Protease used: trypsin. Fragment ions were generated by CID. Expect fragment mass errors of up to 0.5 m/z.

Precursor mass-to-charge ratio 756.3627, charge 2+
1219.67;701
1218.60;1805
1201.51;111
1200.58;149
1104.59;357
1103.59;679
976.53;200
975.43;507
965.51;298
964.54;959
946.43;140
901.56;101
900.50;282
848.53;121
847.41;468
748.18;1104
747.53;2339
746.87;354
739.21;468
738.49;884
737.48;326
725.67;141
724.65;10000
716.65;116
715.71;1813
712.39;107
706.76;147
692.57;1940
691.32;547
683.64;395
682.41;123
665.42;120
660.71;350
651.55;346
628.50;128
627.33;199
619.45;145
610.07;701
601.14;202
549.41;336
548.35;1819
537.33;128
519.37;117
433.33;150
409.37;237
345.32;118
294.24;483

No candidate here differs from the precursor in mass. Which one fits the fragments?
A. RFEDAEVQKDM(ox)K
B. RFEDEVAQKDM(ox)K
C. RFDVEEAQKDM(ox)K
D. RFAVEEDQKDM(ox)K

Which one? A, RFEDAEVQKDM(ox)K.

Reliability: 99%
Ion assignments: 294.24 is y2, 409.37 is y3, 537.33 is y4, 548.35 is b4, 549.41 is b4 M+1, 747.53 is parent-H2O^2, 847.41 is b7, 848.53 is b7 M+1, 964.54 is y8, 965.51 is y8 M+1, 975.43 is b8, 976.53 is b8 M+1, 1103.59 is b9, 1104.59 is b9 M+1, 1200.58 is b10-H2O, 1218.60 is b10, 1219.67 is b10 M+1